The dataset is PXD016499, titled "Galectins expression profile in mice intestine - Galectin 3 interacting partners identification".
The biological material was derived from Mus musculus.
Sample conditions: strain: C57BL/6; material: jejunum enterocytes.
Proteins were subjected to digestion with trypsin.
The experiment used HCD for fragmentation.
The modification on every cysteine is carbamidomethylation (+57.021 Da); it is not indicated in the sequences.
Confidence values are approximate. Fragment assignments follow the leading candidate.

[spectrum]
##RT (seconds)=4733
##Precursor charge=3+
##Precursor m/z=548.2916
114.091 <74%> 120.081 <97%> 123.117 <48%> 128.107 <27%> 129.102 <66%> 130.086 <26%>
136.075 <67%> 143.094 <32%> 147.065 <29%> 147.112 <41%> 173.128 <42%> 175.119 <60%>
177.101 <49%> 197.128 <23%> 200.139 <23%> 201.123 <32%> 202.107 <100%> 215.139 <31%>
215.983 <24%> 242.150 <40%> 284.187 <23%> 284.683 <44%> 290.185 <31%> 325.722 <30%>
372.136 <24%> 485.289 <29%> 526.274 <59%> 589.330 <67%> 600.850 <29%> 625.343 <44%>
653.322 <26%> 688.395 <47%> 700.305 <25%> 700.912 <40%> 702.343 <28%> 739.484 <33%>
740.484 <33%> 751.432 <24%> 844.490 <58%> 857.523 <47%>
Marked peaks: 175.119 -> y1, 589.330 -> y5, 688.395 -> y6, 700.305 -> b8, 844.490 -> y8
ID: GPSGGACIVGVVTELAR [good]
Modified residues: only the fixed ones
Formula: C69H119N21O23S
Mass error: +1.3 ppm
Explained intensity: 15%
Backbone bonds with an ion: 5 of 16
Measured neutral mass: 1641.853 Da